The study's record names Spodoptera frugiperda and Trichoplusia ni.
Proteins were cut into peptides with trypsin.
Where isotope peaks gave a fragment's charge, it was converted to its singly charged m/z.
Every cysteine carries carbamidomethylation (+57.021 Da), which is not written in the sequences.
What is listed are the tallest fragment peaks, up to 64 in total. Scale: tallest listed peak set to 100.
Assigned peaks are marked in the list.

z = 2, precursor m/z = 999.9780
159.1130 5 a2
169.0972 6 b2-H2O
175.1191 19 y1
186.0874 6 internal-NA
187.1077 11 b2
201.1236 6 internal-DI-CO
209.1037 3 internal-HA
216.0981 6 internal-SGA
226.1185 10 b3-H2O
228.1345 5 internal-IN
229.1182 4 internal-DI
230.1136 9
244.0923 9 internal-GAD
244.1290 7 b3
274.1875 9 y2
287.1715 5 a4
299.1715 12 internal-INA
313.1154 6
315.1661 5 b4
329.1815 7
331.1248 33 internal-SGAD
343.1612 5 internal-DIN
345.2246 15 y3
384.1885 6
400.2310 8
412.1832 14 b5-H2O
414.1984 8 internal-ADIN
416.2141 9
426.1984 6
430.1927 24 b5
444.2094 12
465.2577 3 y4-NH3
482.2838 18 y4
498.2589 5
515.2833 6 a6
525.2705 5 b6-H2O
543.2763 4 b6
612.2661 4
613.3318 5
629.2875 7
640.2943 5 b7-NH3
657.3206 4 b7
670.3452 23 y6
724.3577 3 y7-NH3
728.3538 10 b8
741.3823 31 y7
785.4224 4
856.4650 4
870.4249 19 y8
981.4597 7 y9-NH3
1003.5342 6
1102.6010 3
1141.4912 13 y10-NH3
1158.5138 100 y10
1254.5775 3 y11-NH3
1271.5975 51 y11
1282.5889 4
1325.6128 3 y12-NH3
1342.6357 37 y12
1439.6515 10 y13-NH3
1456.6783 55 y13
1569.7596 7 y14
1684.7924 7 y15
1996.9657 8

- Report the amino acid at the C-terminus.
  R (arginine).

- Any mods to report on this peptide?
  Negative.

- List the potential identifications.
  VSGADINAICQEAGMHAVR, probability 99%